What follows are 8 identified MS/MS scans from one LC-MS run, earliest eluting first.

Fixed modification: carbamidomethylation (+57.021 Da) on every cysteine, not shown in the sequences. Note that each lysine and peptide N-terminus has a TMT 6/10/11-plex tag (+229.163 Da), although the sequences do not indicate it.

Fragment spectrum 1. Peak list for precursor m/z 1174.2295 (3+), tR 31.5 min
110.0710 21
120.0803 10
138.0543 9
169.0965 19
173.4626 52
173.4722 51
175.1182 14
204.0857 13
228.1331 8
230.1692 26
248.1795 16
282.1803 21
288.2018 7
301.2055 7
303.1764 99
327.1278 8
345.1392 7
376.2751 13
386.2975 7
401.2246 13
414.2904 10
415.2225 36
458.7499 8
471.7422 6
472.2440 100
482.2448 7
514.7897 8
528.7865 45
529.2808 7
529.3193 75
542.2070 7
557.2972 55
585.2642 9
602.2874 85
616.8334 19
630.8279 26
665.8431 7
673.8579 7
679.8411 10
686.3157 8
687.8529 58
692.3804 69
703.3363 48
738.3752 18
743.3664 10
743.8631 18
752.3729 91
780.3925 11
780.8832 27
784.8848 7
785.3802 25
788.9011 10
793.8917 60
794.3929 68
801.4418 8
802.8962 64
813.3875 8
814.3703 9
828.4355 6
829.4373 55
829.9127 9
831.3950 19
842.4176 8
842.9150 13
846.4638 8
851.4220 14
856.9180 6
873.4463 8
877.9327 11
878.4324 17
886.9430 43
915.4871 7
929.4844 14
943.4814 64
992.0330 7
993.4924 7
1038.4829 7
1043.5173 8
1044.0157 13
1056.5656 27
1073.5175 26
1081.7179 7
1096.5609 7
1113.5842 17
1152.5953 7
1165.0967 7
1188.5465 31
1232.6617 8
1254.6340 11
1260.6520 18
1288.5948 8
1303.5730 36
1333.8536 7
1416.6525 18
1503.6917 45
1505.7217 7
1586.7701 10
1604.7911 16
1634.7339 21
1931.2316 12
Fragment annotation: {"175.1182": "y1 +R", "303.1764": "y2 +Q", "602.2874": "y5 +PSD", "703.3363": "y6 +T", "831.3950": "y7 +Q", "1073.5175": "y9 +EL", "1188.5465": "y10 +D", "1303.5730": "y11 +D", "1416.6525": "y12 +I", "1503.6917": "y13 +S", "1634.7339": "y14 +M", "301.2055": "b1 +A", "414.2904": "b2 +I", "529.3193": "b3 +D", "692.3804": "b4 +Y", "829.4373": "b5 +H", "415.2225": "b5++", "943.4814": "b6 +N", "472.2440": "b6++", "1056.5656": "b7 +L", "528.7865": "b7++", "1113.5842": "b8 +G", "557.2972": "b8++", "1260.6520": "b9 +F", "630.8279": "b9++", "687.8529": "b10++ +N", "752.3729": "b11++ +E", "1604.7911": "b12 +T", "802.8962": "b12++", "851.4220": "b13++ +P", "886.9430": "b14++ +A", "585.2642": "y5-NH3", "813.3875": "y7-H2O", "814.3703": "y7-NH3", "1096.5609": "b8-NH3", "743.3664": "b11-H2O++", "743.8631": "b11-NH3++", "1586.7701": "b12-H2O", "793.8917": "b12-H2O++", "842.4176": "b13-H2O++", "842.9150": "b13-NH3++", "877.9327": "b14-H2O++", "878.4324": "b14-NH3++", "1043.5173": "b17-H2O++", "1044.0157": "b17-NH3++", "386.2975": "a2", "801.4418": "a5", "915.4871": "a6", "1232.6617": "a9", "169.0965": "int. PA", "228.1331": "int. NL", "282.1803": "int. PAL", "327.1278": "int. NET-H2O", "345.1392": "int. NET", "110.0710": "imm. H", "120.0803": "imm. F", "230.1692": "cleaved tag", "794.3929": "b12-H2O++ 13C"}
Rank 1: AIDYHNLGFNETPALMSIDDELQTPSDQR selected as M+1, probability 99%
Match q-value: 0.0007
Source protein: Pyrimidine-specific carbamoyl phosphate synthase-aspartate carbamoyl transferase (CTHT_0032600, G0S583)
Measured neutral mass: 3519.667 Da (M+1 peak)

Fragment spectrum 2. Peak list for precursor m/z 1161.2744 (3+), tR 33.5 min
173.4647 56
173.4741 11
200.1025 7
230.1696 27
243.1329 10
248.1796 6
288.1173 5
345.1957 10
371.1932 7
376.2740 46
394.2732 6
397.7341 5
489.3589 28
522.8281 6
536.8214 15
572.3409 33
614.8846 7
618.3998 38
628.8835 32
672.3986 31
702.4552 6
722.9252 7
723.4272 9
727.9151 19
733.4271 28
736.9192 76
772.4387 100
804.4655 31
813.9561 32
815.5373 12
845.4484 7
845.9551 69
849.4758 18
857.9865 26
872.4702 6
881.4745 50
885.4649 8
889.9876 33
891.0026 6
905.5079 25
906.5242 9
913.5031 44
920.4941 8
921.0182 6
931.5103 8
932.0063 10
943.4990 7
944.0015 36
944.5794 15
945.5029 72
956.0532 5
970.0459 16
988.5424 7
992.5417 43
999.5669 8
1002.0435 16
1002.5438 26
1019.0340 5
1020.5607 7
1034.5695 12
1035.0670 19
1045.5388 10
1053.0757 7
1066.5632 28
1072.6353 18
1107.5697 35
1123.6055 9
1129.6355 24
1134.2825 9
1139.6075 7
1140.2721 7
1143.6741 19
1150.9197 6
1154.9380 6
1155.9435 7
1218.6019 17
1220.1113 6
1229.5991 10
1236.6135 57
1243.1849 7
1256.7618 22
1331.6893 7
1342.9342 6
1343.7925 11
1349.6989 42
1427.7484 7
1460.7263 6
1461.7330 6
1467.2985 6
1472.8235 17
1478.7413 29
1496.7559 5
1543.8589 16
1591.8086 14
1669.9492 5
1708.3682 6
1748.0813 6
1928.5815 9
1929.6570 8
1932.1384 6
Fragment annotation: {"376.2740": "y1 +K", "489.3589": "y2 +L", "618.3998": "y3 +E", "733.4271": "y4 +D", "804.4655": "y5 +A", "905.5079": "y6 +T", "992.5417": "y7 +S", "1107.5697": "y8 +D", "1236.6135": "y9 +E", "1349.6989": "y10 +I", "1478.7413": "y11 +E", "1591.8086": "y12 +L", "345.1957": "b1 +D", "702.4552": "b2 +K", "815.5373": "b3 +I", "944.5794": "b4 +E", "1072.6353": "b5 +Q", "536.8214": "b5++", "1143.6741": "b6 +A", "572.3409": "b6++", "1256.7618": "b7 +L", "628.8835": "b7++", "1343.7925": "b8 +S", "672.3986": "b8++", "1472.8235": "b9 +E", "736.9192": "b9++", "1543.8589": "b10 +A", "772.4387": "b10++", "845.9551": "b11++ +M[Oxidation]", "881.4745": "b12++ +A", "945.5029": "b13++ +Q", "1002.0435": "b14++ +L", "1066.5632": "b15++ +E", "1218.6019": "y9-H2O", "1331.6893": "y10-H2O", "1460.7263": "y11-H2O", "727.9151": "b9-H2O++", "872.4702": "b12-H2O++", "1139.6075": "prec-CH4SO+++", "1154.9380": "prec-H2O+++", "200.1025": "int. QA", "243.1329": "int. IE", "288.1173": "int. SEA", "371.1932": "int. IEQ", "230.1696": "cleaved tag", "1002.5438": "b14++ 13C", "1461.7330": "y11-H2O 13C"}
Rank 1: DKIEQALSEAM[Oxidation]AQLEIEDSTADELK selected as M+1, probability 99%
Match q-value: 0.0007
Source protein: Ribosome-associated molecular chaperone SSB1 (SSB1, G0SCU5)
Measured neutral mass: 3480.801 Da (M+1 peak)

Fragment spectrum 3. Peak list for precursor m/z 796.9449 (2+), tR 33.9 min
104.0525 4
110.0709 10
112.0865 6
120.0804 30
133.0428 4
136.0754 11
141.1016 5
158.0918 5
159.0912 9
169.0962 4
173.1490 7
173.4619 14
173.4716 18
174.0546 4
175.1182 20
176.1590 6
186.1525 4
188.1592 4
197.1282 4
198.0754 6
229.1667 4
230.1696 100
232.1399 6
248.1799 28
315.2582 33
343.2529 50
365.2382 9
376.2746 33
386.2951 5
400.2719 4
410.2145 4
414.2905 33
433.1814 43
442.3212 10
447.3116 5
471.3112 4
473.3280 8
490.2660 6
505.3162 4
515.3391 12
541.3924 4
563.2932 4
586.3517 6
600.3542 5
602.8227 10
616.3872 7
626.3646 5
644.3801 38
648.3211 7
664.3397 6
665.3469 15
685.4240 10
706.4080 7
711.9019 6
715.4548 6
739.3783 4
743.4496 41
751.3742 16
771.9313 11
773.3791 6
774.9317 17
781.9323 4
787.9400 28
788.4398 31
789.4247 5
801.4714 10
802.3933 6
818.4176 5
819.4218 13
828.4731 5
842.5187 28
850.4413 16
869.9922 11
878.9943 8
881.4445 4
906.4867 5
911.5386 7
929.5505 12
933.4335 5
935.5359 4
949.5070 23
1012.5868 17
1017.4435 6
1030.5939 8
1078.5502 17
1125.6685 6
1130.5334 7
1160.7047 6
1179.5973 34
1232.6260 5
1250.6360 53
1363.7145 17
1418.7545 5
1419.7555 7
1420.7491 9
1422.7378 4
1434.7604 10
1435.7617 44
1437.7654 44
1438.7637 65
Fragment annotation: {"175.1182": "y1 +R", "232.1399": "y2 +G", "563.2932": "y4 +LW[Dioxidation]", "664.3397": "y5 +T", "751.3742": "y6 +S", "850.4413": "y7 +V", "949.5070": "y8 +V", "1078.5502": "y9 +E", "1179.5973": "y10 +T", "1250.6360": "y11 +A", "343.2529": "b1 +L", "414.2905": "b2 +A", "515.3391": "b3 +T", "644.3801": "b4 +E", "743.4496": "b5 +V", "842.5187": "b6 +V", "929.5505": "b7 +S", "1030.5939": "b8 +T", "1418.7545": "b11 +LW[Dioxidation]G", "158.0918": "y1-NH3", "433.1814": "y3-NH3", "1232.6260": "y11-H2O", "626.3646": "b4-H2O", "911.5386": "b7-H2O", "1012.5868": "b8-H2O", "1125.6685": "b9-H2O", "315.2582": "a1", "386.2951": "a2", "616.3872": "a4", "715.4548": "a5", "787.9400": "prec-H2O++", "788.4398": "prec-NH3++", "112.0865": "imm. R-NH3", "159.0912": "imm. W", "230.1696": "cleaved tag", "1419.7555": "b11 13C", "1420.7491": "b11 13C2"}
Rank 1: LATEVVSTLW[Dioxidation]GR, probability 90%
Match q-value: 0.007
Source protein: Phosphoribosylaminoimidazole carboxylase (CTHT_0054820, G0SBU5)
Measured neutral mass: 1591.875 Da

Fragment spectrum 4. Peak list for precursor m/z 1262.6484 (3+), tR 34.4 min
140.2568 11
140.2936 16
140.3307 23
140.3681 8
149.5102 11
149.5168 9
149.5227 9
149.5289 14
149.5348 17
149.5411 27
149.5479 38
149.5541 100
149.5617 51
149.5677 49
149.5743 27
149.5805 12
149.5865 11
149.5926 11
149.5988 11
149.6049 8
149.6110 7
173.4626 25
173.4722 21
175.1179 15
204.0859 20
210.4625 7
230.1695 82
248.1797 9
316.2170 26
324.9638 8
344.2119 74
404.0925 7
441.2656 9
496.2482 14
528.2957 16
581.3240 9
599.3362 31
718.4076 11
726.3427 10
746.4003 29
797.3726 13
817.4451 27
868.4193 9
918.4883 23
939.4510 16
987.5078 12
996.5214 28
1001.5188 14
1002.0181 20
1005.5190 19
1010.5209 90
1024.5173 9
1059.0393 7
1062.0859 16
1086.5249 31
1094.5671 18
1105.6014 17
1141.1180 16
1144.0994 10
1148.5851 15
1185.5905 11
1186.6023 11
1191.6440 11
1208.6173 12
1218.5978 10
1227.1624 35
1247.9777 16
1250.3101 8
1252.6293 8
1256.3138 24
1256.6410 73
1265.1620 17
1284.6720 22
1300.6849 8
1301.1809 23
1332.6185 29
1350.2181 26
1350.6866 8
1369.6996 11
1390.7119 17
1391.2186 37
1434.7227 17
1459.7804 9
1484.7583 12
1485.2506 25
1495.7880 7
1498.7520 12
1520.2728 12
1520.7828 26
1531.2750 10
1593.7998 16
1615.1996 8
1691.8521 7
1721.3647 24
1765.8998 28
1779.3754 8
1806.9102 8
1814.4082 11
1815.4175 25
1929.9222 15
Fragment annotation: {"175.1179": "y1 +R", "496.2482": "y4 +SFS", "726.3427": "y6 +TE", "797.3726": "y7 +A", "868.4193": "y8 +A", "939.4510": "y9 +A", "1086.5249": "y10 +F", "1185.5905": "y11 +V", "1256.6410": "y12 +A", "1369.6996": "y13 +L", "1498.7520": "y14 +E", "1765.8998": "y17 +PAV", "1062.0859": "y18++ +K", "1105.6014": "y19++ +S", "1141.1180": "y20++ +A", "1191.6440": "y21++ +T", "1227.1624": "y22++ +A", "1284.6720": "y23++ +D", "1390.7119": "y25++ +PD", "1484.7583": "y27++ +TS", "1520.2728": "y28++ +A", "1593.7998": "y29++ +F", "1721.3647": "y32++ +PSA", "344.2119": "b1 +N", "441.2656": "b2 +P", "528.2957": "b3 +S", "599.3362": "b4 +A", "746.4003": "b5 +F", "817.4451": "b6 +A", "918.4883": "b7 +T", "1005.5190": "b8 +S", "1332.6185": "b11 +PDD", "1010.5209": "b16++", "1059.0393": "b17++ +P", "1094.5671": "b18++ +A", "1144.0994": "b19++ +V", "1208.6173": "b20++ +E", "1265.1620": "b21++ +L", "1300.6849": "b22++ +A", "1350.2181": "b23++ +V", "581.3240": "b4-H2O", "987.5078": "b8-H2O", "1001.5188": "b16-H2O++", "1002.0181": "b16-NH3++", "316.2170": "a1", "718.4076": "a5", "1256.3138": "prec-H2O+++", "230.1695": "cleaved tag", "1186.6023": "y11 13C", "1301.1809": "b22++ 13C", "1391.2186": "y25++ 13C", "1485.2506": "y27++ 13C", "1520.7828": "y28++ 13C"}
Rank 1: NPSAFATSPDDATASKPAVELAVFAAATESFSR selected as M+1, probability 99%
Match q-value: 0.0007
Source protein: hydroxymethylglutaryl-CoA lyase (CTHT_0015700, G0S221)
Measured neutral mass: 3784.923 Da (M+1 peak)

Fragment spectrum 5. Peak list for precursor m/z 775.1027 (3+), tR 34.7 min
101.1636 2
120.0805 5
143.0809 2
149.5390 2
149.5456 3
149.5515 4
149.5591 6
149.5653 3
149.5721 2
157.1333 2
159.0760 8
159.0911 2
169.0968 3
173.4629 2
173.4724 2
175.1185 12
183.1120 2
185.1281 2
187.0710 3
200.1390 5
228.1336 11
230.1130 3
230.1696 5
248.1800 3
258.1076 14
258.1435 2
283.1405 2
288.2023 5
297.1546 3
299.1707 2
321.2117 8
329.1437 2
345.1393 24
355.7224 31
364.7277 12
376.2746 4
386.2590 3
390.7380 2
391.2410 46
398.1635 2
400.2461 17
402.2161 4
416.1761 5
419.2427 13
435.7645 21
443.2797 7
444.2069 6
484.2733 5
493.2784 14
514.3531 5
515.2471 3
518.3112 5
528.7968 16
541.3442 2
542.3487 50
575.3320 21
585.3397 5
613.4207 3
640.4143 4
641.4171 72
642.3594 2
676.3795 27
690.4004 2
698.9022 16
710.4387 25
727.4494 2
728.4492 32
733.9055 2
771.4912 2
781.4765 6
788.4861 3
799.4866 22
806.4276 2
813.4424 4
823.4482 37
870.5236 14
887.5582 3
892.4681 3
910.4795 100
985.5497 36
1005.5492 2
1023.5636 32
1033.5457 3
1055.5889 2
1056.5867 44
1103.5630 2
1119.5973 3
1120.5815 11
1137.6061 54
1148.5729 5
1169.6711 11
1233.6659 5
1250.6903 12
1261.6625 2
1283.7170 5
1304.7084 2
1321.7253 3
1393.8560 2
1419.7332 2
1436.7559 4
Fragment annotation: {"175.1185": "y1 +R", "288.2023": "y2 +L", "386.2590": "b2 +GV", "443.2797": "b3 +G", "542.3487": "b4 +V", "641.4171": "b5 +V", "728.4492": "b6 +S", "799.4866": "b7 +A", "870.5236": "b8 +A", "985.5497": "b9 +D", "1056.5867": "b10 +A", "1169.6711": "b11 +L", "1283.7170": "b12 +N", "710.4387": "b6-H2O", "781.4765": "b7-H2O", "514.3531": "a4", "613.4207": "a5", "771.4912": "a7", "230.1130": "int. SAA", "258.1076": "int. AAD", "258.1435": "int. VSA", "299.1707": "int. ALN", "329.1437": "int. AADA", "345.1393": "int. SAAD", "120.0805": "imm. F", "230.1696": "cleaved tag"}
Rank 1: GVGVVSAADALNLSFTGVM[Oxidation]LR selected as M+1, probability 90%
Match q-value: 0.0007
Source protein: NADH-ubiquinone oxidoreductase 49 kDa subunit-like protein (CTHT_0057080, G0SCG0)
Measured neutral mass: 2322.286 Da (M+1 peak)

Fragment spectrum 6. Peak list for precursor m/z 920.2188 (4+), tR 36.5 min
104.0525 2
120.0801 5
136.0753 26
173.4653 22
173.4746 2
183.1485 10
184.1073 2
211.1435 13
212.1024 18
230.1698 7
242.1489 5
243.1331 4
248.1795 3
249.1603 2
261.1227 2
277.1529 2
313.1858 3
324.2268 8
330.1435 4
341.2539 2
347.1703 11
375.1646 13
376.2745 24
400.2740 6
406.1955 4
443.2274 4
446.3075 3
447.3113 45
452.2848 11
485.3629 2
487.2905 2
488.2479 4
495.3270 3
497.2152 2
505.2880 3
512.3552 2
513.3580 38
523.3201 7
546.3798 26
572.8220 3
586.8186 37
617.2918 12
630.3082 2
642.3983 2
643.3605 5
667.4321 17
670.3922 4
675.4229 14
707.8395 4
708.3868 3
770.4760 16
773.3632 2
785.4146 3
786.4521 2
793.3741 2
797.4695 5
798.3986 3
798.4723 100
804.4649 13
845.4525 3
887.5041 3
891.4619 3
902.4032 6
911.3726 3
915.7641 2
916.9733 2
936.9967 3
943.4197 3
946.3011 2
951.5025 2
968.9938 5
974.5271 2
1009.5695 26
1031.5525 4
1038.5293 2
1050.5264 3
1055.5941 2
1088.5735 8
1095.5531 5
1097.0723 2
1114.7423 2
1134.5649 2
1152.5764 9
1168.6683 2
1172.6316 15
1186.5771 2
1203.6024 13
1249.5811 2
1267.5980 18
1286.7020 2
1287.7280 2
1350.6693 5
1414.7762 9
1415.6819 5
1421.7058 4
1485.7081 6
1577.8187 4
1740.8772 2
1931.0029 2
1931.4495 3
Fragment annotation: {"376.2745": "y1 +K", "447.3113": "y2 +A", "546.3798": "y3 +V", "675.4229": "y4 +E", "804.4649": "y5 +E", "951.5025": "y6 +M[Oxidation]", "1038.5293": "y7 +S", "1095.5531": "y8 +G", "1152.5764": "y9 +G", "1267.5980": "y10 +N[Deamidated]", "707.8395": "y11++ +F", "1485.7081": "y12 +A", "968.9938": "y16++", "1050.5264": "y17++ +Y", "400.2740": "b2 +GL", "513.3580": "b3 +L", "667.4321": "b5 +PG", "798.4723": "b6 +M", "1009.5695": "b8 +PN", "1172.6316": "b9 +Y", "1577.8187": "b12 +LEY", "1740.8772": "b13 +Y", "786.4521": "y5-H2O", "887.5041": "y6-CH4SO", "974.5271": "y7-CH4SO", "1031.5525": "y8-CH4SO", "1088.5735": "y9-CH4SO", "1134.5649": "y9-H2O", "1203.6024": "y10-CH4SO", "1249.5811": "y10-H2O", "1350.6693": "y11-CH4SO", "1421.7058": "y12-CH4SO", "936.9967": "y16-CH4SO++", "485.3629": "a3", "770.4760": "a6", "183.1485": "int. LP-CO", "184.1073": "int. PN-CO", "211.1435": "int. LP", "212.1024": "int. PN", "242.1489": "int. LQ", "243.1331": "int. LE", "249.1603": "int. YL-CO", "261.1227": "int. YP", "277.1529": "int. YL", "313.1858": "int. LQA", "324.2268": "int. LLP", "347.1703": "int. QAF", "375.1646": "int. PNY", "406.1955": "int. YLE", "452.2848": "int. PLLQ", "487.2905": "int. YPLL", "488.2479": "int. PNYL", "497.2152": "int. PGMPN", "523.3201": "int. PLLQA", "617.2918": "int. PNYLE", "670.3922": "int. PLLQAF", "104.0525": "imm. M", "120.0801": "imm. F", "136.0753": "imm. Y", "230.1698": "cleaved tag"}
Rank 1: GLLPGMPNYLEYYPLLQAFN[Deamidated]GGSM[Oxidation]EEVAK selected as M+1, probability 90%
Source protein: alpha-amylase (CTHT_0020660, G0S3D9)
Measured neutral mass: 3676.846 Da (M+1 peak)

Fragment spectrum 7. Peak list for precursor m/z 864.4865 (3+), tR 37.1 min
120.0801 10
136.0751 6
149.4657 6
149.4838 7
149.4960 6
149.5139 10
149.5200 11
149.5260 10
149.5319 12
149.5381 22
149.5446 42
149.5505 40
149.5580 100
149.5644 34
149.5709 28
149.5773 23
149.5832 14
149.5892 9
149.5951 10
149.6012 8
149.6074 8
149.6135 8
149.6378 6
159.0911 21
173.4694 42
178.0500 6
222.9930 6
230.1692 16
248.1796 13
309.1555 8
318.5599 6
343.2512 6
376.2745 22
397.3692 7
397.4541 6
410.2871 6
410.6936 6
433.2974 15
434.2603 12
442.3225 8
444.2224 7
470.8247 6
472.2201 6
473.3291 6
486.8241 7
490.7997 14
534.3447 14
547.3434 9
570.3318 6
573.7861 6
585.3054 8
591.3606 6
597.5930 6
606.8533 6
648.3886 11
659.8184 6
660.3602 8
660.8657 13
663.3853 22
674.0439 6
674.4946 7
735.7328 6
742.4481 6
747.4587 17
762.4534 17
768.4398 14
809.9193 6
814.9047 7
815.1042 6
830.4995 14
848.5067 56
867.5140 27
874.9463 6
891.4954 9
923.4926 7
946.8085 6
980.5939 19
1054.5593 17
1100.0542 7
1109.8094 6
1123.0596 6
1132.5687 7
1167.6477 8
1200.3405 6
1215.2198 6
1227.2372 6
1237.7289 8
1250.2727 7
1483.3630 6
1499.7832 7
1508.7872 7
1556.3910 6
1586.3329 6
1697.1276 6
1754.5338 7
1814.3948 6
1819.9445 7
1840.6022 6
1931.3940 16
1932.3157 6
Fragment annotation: {"376.2745": "y1 +K", "433.2974": "y2 +G", "534.3447": "y3 +T", "663.3853": "y4 +E", "762.4534": "y5 +V", "891.4954": "y6 +E", "1054.5593": "y7 +Y", "1167.6477": "y8 +I", "343.2512": "b1 +L", "442.3225": "b2 +V", "768.4398": "b5 +PDN", "867.5140": "b6 +V", "980.5939": "b7 +I", "1237.7289": "b10 +LSG", "136.0751": "imm. Y", "159.0911": "imm. W", "230.1692": "cleaved tag"}
Rank 1: LVPDNVILSGWIYEVETGK selected as M+1, probability 99%
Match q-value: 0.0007
Source protein: Carbonic anhydrase (CTHT_0069120, G0SH88)
Measured neutral mass: 2590.438 Da (M+1 peak)

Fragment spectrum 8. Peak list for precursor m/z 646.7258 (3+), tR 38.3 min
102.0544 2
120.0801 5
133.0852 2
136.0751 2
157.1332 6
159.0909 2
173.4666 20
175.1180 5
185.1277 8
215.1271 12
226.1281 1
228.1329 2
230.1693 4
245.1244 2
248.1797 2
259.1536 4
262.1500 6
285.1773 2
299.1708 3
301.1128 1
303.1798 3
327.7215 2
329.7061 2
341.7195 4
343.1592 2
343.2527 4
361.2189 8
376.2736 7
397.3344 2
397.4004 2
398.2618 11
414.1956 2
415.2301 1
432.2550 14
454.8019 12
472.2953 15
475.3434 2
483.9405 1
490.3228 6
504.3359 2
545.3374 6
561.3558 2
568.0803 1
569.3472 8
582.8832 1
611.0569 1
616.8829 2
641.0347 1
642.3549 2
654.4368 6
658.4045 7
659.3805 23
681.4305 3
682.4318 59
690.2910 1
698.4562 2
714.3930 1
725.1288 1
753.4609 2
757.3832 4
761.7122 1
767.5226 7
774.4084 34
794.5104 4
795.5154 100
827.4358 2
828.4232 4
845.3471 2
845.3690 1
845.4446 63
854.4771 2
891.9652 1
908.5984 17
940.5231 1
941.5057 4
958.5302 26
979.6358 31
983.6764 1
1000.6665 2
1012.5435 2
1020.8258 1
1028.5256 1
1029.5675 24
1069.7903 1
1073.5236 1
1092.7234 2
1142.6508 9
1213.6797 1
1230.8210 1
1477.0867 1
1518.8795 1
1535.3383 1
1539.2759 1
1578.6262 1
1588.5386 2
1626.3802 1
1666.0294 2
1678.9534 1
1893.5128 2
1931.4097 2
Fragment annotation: {"175.1180": "y1 +R", "262.1500": "y2 +S", "361.2189": "y3 +V", "432.2550": "y4 +A", "545.3374": "y5 +L", "659.3805": "y6 +N", "774.4084": "y7 +D", "845.4446": "y8 +A", "958.5302": "y9 +I", "1029.5675": "y10 +A", "1142.6508": "y11 +L", "343.2527": "b1 +I", "472.2953": "b2 +E", "569.3472": "b3 +P", "682.4318": "b4 +L", "795.5154": "b5 +L", "908.5984": "b6 +L", "979.6358": "b7 +A", "1092.7234": "b8 +I", "245.1244": "y2-NH3", "415.2301": "y4-NH3", "642.3549": "y6-NH3", "757.3832": "y7-NH3", "827.4358": "y8-H2O", "828.4232": "y8-NH3", "940.5231": "y9-H2O", "941.5057": "y9-NH3", "1012.5435": "y10-NH3", "654.4368": "a4", "767.5226": "a5", "157.1332": "int. LA-CO", "185.1277": "int. LA", "228.1329": "int. NL", "299.1708": "int. NLA", "301.1128": "int. ADN", "343.1592": "int. DNL", "414.1956": "int. IADN", "102.0544": "imm. E", "230.1693": "cleaved tag"}
Rank 1: IEPLLLAIADNLAVSR selected as M+1, probability 99%
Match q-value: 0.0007
Source protein: Mediator of RNA polymerase II transcription subunit 5 (MED5, G0SGD2)
Measured neutral mass: 1937.156 Da (M+1 peak)

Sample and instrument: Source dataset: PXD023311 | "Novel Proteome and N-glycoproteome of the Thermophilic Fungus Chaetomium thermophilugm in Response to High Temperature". The sample was taken from Thermochaetoides thermophila. Peptides were produced with trypsin as the protease. The peptide ions were fragmented by HCD; the mass spectrometer was Q Exactive Plus.